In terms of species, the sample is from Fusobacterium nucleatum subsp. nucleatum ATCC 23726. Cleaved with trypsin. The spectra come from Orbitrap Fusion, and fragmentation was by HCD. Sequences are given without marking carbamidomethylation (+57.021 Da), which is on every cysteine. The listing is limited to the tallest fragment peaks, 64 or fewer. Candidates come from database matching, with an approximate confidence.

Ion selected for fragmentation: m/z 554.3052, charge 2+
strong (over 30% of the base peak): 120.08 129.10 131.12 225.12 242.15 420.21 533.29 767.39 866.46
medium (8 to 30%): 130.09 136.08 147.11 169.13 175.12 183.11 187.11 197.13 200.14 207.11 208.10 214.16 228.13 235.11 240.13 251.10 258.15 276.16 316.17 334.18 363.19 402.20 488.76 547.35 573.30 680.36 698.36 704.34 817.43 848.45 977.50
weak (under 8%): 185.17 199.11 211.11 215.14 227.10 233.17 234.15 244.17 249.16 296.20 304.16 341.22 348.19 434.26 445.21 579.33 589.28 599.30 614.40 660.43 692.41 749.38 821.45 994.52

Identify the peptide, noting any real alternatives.
LQVSFLGSEK [99%]

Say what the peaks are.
{"120.08": "immonium F", "129.10": "y1-H2O", "130.09": "y1-NH3", "147.11": "y1", "187.11": "internal-VS", "200.14": "internal-QV-CO", "207.11": "internal-SF-CO", "214.16": "a2", "225.12": "b2-NH3", "228.13": "internal-QV", "235.11": "internal-SF", "242.15": "b2", "258.15": "y2-H2O", "276.16": "y2", "316.17": "internal-VSF-H2O", "334.18": "internal-VSF", "341.22": "b3", "348.19": "internal-SFL", "363.19": "y3", "402.20": "y4-H2O", "420.21": "y4", "488.76": "y9-H2O++", "533.29": "y5", "680.36": "y6", "749.38": "y7-H2O", "767.39": "y7", "848.45": "y8-H2O", "866.46": "y8", "977.50": "y9-NH3", "994.52": "y9"}

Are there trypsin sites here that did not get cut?
No missed cleavages.

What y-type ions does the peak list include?
y1, y2, y3, y4, y5, y6, y7, y8 and y9.

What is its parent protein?
Fructose-1,6-bisphosphatase class 3 (fbp, D5RDT7), residues 374 to 383.

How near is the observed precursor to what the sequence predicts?
Calculated m/z: 554.3059; error: -1.2 ppm.